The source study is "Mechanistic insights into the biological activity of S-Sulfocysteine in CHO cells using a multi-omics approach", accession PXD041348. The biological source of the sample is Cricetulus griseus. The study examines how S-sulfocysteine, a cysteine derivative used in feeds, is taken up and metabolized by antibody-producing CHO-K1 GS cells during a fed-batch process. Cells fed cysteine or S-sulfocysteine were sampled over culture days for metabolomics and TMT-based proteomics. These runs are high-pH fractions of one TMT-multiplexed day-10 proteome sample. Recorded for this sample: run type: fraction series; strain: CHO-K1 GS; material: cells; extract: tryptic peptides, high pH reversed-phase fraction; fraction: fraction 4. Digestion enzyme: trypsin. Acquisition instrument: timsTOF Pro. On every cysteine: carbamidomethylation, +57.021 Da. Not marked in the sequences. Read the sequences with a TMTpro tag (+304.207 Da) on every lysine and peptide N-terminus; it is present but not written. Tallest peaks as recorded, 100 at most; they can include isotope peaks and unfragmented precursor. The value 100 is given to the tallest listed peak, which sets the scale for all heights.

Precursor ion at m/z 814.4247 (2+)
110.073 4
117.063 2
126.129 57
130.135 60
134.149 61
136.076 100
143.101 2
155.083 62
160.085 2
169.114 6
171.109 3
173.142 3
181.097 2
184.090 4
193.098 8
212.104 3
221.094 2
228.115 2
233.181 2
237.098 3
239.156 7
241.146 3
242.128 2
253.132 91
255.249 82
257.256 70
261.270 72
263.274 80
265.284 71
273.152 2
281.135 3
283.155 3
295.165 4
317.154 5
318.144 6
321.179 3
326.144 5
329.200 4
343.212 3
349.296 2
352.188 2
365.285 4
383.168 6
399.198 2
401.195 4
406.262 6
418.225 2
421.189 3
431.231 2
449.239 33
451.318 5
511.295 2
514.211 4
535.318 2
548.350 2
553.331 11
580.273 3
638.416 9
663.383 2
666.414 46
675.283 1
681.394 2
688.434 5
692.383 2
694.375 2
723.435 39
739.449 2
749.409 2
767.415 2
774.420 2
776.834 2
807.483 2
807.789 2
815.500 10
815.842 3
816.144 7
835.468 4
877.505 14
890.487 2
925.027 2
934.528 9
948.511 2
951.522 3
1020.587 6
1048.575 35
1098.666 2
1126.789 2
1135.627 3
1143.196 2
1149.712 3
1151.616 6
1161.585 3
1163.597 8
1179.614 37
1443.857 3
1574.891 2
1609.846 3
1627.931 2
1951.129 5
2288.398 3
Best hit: TFIGPGGNMPGYL (99%)
Molecular formula: C69[13C]7H115N15[15N]2O20S
Theoretical neutral mass: 1626.8401 Da
Explained intensity: 42%
Bonds covered: 10 of 12
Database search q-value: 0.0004
Taxon: Cricetulus griseus
Observed mass: 1626.835 Da
Identified fragments: reporter 126.129, reporter 130.135, reporter 134.149, imm. Y 136.076, int. GPG 212.104, y2 295.165, int. PGY 318.144, int. PGGN 326.144, y3 352.188, b1 406.262, y4-H2O 431.231, y4 449.239, b2-H2O 535.318, b2 553.331, a3 638.416, b3 666.414, b4 723.435, b6 877.505, b7 934.528, b8 1048.575, a9 1151.616, b9 1179.614